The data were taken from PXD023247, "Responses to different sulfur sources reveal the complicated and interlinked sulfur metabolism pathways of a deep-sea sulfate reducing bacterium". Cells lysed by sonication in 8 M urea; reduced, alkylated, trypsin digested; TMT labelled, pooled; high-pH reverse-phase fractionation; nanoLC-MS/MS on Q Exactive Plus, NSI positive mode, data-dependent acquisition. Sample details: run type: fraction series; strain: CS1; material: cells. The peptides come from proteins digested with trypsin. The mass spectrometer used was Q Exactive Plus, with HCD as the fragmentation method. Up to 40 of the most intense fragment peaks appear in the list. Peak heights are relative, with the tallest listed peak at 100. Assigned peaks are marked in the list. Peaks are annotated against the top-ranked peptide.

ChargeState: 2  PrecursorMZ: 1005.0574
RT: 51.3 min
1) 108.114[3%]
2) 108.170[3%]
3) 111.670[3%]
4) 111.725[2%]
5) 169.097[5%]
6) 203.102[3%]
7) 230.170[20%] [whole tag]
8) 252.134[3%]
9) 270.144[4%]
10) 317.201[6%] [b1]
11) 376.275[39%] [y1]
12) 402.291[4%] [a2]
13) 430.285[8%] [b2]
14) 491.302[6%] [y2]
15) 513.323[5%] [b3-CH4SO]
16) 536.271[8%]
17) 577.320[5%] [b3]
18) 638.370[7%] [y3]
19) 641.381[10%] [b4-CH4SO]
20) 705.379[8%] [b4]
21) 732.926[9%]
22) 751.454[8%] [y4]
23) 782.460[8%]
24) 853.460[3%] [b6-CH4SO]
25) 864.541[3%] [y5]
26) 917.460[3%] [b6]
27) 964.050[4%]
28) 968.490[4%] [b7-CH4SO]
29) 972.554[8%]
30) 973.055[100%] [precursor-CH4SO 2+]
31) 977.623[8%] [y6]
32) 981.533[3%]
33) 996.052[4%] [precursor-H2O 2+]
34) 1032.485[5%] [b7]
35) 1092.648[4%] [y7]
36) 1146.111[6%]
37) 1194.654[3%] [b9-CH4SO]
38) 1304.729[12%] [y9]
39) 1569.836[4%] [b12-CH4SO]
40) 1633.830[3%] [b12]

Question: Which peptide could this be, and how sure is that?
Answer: [TMT6plex]-SLM[Oxidation]QPDDLILFDK[TMT6plex]
Conf.: secure

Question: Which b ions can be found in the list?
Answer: b1, b2, b3, b4, b6, b7 and b12.